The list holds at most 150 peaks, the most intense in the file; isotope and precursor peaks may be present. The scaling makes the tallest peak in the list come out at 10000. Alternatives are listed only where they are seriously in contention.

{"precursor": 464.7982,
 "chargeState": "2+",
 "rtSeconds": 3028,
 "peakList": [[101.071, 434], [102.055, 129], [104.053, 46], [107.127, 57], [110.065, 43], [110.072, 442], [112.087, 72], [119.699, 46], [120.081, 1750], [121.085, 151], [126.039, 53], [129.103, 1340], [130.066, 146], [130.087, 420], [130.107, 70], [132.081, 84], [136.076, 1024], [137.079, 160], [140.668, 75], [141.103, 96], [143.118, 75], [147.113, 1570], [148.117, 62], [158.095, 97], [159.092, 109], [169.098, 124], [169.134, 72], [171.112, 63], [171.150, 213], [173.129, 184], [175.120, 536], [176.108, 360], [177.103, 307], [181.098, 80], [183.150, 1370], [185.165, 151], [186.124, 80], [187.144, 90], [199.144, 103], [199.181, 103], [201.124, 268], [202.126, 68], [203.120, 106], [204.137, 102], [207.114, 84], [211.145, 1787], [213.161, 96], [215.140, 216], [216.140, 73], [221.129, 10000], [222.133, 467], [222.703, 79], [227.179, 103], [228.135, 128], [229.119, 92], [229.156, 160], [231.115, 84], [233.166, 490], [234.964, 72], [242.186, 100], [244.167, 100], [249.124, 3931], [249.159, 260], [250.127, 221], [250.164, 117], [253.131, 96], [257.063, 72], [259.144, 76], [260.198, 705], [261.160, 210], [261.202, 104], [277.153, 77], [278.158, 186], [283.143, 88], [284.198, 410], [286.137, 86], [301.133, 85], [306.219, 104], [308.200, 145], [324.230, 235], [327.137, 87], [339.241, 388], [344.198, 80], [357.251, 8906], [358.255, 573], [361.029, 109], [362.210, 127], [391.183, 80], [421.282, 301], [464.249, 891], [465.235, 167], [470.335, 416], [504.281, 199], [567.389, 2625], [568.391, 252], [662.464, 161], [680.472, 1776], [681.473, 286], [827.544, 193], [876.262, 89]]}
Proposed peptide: TFIPILPK - 99%
Theoretical neutral mass: 927.5793 Da; Error: +2.7 ppm; Bonds covered: 7 of 7; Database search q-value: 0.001; Stretches of unproven order: none
Ions assigned: y1 = 147.113; y2 = 244.167; y3 = 357.251; y4 = 470.335; y5 = 567.389; y5++ = 284.198; y6 = 680.472; y7 = 827.544; b2 = 249.124; b3 = 362.210; y1-H2O = 129.103; y1-NH3 = 130.087; y3-H2O = 339.241; b2-H2O = 231.115; b3-H2O = 344.198; a2 = 221.129; int(IP-CO) = 183.150; int(IL-CO) = 199.181; int(IP) = 211.145; int(IL) = 227.179; int(FI-CO) = 233.166; int(FI) = 261.160; int(IPI) = 324.230; int(PILP) = 421.282; immonium F = 120.081; immonium F M+1 = 121.085; y1-H2O M+1 = 130.107; y1 M+1 = 148.117; a2 M+1 = 222.133; b2 M+1 = 250.127; y3 M+1 = 358.255; y5 M+1 = 568.391; y6 M+1 = 681.473

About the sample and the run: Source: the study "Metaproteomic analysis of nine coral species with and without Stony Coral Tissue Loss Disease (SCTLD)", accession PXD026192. Experimental condition: organism: Pseudodiploria strigosa; material: coral nubbin (tissue with skeleton). The peptides come from proteins digested with trypsin. What were the spectra measured on? Orbitrap Fusion Lumos.